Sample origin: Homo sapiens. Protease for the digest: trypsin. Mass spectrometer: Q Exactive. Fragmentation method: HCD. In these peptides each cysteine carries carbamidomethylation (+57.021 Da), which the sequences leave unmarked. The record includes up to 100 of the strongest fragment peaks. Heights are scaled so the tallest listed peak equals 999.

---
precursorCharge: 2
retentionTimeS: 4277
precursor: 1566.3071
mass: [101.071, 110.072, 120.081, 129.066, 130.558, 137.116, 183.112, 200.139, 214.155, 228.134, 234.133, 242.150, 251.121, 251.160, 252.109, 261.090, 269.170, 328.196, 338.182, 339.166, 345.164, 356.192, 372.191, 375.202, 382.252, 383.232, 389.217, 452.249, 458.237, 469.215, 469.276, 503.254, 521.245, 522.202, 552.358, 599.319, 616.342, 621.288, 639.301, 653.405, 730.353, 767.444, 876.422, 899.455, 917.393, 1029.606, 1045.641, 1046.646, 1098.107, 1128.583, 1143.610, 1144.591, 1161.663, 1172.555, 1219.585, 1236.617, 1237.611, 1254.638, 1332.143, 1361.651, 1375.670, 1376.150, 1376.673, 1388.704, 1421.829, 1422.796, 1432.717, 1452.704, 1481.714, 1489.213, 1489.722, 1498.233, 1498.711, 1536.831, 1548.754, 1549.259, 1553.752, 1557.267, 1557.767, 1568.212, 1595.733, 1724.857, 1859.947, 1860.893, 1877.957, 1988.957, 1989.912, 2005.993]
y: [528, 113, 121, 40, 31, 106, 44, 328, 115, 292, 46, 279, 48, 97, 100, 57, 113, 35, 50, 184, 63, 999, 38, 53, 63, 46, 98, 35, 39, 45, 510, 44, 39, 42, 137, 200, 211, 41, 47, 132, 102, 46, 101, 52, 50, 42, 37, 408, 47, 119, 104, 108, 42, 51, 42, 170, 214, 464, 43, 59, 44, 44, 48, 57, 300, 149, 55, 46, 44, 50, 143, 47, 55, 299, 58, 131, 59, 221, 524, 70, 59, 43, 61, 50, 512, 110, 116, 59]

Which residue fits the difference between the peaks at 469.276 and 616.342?
The spacing of 147.066 matches phenylalanine (F), whose residue mass is 147.068.

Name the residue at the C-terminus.
It is lysine (K).

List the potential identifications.
NLQLFMENK[+8.0142]QPEDDLFDR[+10.0083]LNTGILNK[+8.0142]
Est. probability: 0.99
Alternatives: -

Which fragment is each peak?
mz,ion
269.17,y2
382.25,y3
552.36,y5
653.41,y6
767.44,y7
1046.65,y9
1161.66,y10
1421.83,y12
1536.83,y13
1877.96,y16
2005.99,y17
1128.58,y19++
1332.14,y22++
1388.70,y23++
228.13,b2
356.19,b3
469.28,b4
616.34,b5
876.42,b7
1254.64,b10
1595.73,b13
1375.67,b23++
1489.21,b25++
137.12,y1-H2O
251.16,y2-H2O
1029.61,y9-NH3
1859.95,y16-H2O
1988.96,y17-NH3
338.18,b3-H2O
339.17,b3-NH3
452.25,b4-NH3
599.32,b5-NH3
730.35,b6-NH3
1236.62,b10-H2O
1237.61,b10-NH3
200.14,a2
328.20,a3
1557.27,prec-H2O++
1557.77,prec-NH3++
214.16,internal-LQ-CO
242.15,internal-LQ
261.09,internal-ME
389.22,internal-QLF
522.20,internal-FMEN
101.07,imm. Q
120.08,imm. F
1489.72,b25++ 13C

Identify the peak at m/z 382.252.
The identity of the m/z 382.252 peak is y3: the last 3 residues (LNK), charge 1+.

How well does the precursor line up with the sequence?
That is an error of +0.9 ppm, since the calculated m/z is 1566.3057.

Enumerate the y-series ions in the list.
y2, y3, y5, y6, y7, y9, y10, y12, y13, y16, y17, y19, y22 and y23.

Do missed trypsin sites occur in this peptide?
No.